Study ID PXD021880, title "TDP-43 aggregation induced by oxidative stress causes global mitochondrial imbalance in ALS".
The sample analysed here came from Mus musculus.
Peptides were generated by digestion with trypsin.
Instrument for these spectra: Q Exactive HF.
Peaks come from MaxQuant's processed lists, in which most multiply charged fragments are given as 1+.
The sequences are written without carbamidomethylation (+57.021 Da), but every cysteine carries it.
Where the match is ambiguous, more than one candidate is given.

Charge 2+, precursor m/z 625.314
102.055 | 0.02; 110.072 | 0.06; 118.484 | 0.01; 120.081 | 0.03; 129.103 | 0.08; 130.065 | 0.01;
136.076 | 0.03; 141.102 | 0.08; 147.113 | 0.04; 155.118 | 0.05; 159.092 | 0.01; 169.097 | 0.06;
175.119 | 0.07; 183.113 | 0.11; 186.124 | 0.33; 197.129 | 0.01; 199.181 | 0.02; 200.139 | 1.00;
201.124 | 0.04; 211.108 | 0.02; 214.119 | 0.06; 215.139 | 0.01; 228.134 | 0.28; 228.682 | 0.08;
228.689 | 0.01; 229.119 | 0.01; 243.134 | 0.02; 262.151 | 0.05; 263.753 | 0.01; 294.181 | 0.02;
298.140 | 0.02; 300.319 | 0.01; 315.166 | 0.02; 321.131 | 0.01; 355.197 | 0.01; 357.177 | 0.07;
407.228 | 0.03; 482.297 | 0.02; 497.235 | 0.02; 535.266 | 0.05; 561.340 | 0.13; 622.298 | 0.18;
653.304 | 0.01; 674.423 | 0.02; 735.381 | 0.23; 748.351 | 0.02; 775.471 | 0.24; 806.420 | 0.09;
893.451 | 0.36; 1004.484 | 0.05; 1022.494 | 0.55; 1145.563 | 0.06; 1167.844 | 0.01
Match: NIESALSCLSR - 0.99
Mods: only the fixed ones
Formula: C50H88N16O19S
Intensity explained: 67%
Bond coverage: 8 of 10
From protein: ATP-dependent RNA helicase DDX24 (Ddx24, Q9ESV0)
Protein positions: 825-835
Taxon: Mus musculus
Measured neutral mass: 1248.613 Da
Residues whose order the peaks leave open: N1-I2, C8-L9
Ions assigned: {"102.055": "immonium E", "175.119": "y1", "183.113": "int. LS-H2O", "200.139": "a2", "201.124": "int. LS", "211.108": "b2-NH3", "215.139": "int. IE-CO", "228.134": "b2", "243.134": "int. IE", "262.151": "y2", "357.177": "b3", "497.235": "b5-H2O", "535.266": "y4", "622.298": "y5", "735.381": "y6", "806.420": "y7", "893.451": "y8", "1004.484": "y9-H2O", "1022.494": "y9"}